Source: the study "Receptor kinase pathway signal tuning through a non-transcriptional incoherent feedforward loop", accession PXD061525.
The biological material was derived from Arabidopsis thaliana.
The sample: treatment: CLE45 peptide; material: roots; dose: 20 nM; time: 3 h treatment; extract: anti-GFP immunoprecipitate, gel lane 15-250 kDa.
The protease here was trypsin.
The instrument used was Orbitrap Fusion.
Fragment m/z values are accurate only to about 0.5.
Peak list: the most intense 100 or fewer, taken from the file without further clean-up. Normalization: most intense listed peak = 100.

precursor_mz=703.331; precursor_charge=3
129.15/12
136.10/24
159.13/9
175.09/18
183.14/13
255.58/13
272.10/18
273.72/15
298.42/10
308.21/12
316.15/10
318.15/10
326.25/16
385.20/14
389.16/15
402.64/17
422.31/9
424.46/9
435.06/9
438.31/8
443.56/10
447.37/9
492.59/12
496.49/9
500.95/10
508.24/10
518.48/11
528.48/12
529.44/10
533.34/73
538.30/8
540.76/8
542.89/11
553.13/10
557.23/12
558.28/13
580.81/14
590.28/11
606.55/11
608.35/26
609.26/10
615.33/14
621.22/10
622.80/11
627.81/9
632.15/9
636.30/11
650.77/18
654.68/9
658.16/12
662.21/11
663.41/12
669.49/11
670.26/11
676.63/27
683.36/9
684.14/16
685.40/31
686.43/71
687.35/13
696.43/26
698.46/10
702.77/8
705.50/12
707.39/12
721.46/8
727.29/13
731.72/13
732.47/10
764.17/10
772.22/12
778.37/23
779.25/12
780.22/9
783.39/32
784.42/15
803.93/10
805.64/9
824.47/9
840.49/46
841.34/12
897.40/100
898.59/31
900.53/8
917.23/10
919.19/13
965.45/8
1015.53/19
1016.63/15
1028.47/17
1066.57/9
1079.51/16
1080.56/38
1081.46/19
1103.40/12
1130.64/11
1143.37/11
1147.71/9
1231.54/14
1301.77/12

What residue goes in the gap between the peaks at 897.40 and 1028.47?
For a gap of 131.07, the match is methionine (M), with residue mass 131.04.

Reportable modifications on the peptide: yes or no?
None.

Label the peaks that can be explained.
175.09 y1+ +R | 533.34 y5+ | 696.43 y6+ +Y | 783.39 y7+ +S | 840.49 y8+ +G | 897.40 y9+ +G | 1028.47 y10+ +M | 965.45 b9+ | 1080.56 b10+ +D | 540.76 b10++ | 663.41 b13++ +MGG | 389.16 y3+ or b3-H2O+ | 136.10 imm Y | 784.42 y7+ isotope | 841.34 y8+ isotope | 898.59 y9+ isotope | 1081.46 b10+ isotope

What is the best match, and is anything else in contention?
1) YKDGVLMASDMGGSYGSTLR 0.99

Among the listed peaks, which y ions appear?
y1, y5, y6, y7, y8, y9 and y10.

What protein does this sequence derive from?
Proteasome subunit beta type-4 (PBG1, Q7DLR9), residues 39 to 58.

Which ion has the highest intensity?
That's y9+ at m/z 897.40, in other words the last 9 residues (GGSYGSTLR), charge 1+.